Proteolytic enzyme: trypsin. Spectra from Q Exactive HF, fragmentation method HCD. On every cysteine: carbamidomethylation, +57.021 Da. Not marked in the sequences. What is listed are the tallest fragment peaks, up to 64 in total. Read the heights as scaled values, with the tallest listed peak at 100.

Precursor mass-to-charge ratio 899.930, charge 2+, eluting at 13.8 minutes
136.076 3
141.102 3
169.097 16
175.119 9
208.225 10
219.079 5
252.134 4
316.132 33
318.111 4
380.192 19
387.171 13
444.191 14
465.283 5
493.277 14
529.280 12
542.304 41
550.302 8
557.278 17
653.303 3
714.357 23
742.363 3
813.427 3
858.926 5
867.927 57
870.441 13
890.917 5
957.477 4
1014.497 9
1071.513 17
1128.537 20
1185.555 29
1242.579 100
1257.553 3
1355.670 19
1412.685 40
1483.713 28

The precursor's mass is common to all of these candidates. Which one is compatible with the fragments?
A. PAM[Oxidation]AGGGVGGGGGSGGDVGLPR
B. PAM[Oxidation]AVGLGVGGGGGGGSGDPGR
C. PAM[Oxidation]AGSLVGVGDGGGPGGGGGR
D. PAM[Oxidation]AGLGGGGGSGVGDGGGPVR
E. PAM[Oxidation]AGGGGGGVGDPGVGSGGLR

PAM[Oxidation]AGLGGGGGSGVGDGGGPVR, option D. Matching b and y ions: 9 for A, 7 for B, 14 for C, 21 for D and 9 for E.

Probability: 99%
Ions assigned:
ion	m/z
a2	141.102
b2	169.097
y1	175.119
int(AM[Oxidation])	219.079
b3-64	252.134
b3	316.132
b5-64	380.192
b4	387.171
b5	444.191
b6-64	493.277
a6	529.280
y6	542.304
b6	557.278
b8-18	653.303
y8	714.357
y19(2+)	742.363
y9	813.427
parent-64(2+)	867.927
y10	870.441
parent-18(2+)	890.917
y11	957.477
y12	1014.497
y13	1071.513
y14	1128.537
y15	1185.555
y16	1242.579
b16	1257.553
y17	1355.670
y18	1412.685
y19	1483.713